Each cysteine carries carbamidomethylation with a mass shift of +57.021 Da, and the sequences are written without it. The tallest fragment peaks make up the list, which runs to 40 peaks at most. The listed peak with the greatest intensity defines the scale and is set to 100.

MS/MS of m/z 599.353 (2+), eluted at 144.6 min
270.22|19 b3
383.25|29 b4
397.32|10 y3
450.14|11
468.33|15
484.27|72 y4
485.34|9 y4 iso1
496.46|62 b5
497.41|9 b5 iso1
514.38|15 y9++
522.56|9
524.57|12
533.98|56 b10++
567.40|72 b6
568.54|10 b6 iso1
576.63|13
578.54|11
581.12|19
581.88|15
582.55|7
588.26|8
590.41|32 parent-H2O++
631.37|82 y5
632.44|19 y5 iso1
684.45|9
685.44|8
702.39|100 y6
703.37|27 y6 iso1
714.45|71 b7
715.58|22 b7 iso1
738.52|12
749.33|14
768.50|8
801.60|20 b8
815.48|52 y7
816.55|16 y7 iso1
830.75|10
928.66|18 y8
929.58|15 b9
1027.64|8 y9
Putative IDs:
  GLVLIAFSQHL (0.99)
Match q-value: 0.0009
Measured neutral mass: 1196.691 Da
Termini: one end was not made by the enzyme

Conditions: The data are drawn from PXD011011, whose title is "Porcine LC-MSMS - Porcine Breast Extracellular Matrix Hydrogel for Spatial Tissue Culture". The origin of the sample is Sus scrofa domesticus. Sample details: material: decellularized breast fatty tissue extracellular matrix. Protein cleavage by trypsin. The data come from LTQ Orbitrap Elite. Fragment tolerance: 0.5 m/z.